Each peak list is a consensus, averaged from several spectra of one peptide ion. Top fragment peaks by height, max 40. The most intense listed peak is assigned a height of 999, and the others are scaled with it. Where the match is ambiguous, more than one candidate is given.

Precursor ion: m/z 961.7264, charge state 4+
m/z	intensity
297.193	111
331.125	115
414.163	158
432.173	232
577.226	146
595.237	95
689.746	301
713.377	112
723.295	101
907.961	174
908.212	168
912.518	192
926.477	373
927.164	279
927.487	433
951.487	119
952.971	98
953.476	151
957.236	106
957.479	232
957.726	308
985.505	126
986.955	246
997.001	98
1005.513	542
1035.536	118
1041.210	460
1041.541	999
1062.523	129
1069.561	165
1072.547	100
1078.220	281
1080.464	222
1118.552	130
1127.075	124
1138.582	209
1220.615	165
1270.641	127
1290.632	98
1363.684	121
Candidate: TDNTYQPAKVWTWDKSAGGAFANINRPVSGPTHEK
Certainty: 90%
Modifications: none | Formula: C171H255N49O53 | Matched intensity: 59% | Bonds covered: 11 of 34 | Order not fixed by the main ion series: T1-N3, P7-V10, T12-W13, S16-A17, G18-R26, P27-K35
Explained peaks:
297.193	111	internal PAK
331.125	115	b3
414.163	158	b4-H2O
432.173	232	b4
577.226	146	b5-H2O
595.237	95	b5
689.746	301	?
713.377	112	y21^3
723.295	101	b6
907.961	174	?
908.212	168	?
912.518	192	?
926.477	373	y18^2
927.164	279	?
927.487	433	?
951.487	119	y9
952.971	98	?
953.476	151	y19-NH3^2
957.236	106	p-H2O^4
957.479	232	p-NH3^4
957.726	308	p-NH3^4 iso1
985.505	126	?
986.955	246	?
997.001	98	?
1005.513	542	y20^2
1035.536	118	?
1041.210	460	y29^3
1041.541	999	y29^3 iso1
1062.523	129	?
1069.561	165	y21^2
1072.547	100	?
1078.220	281	?
1080.464	222	?
1118.552	130	b10
1127.075	124	y22^2
1138.582	209	?
1220.615	165	?
1270.641	127	y24^2
1290.632	98	?
1363.684	121	y25^2

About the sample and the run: Species of origin: Escherichia coli. How were the ions fragmented? By HCD.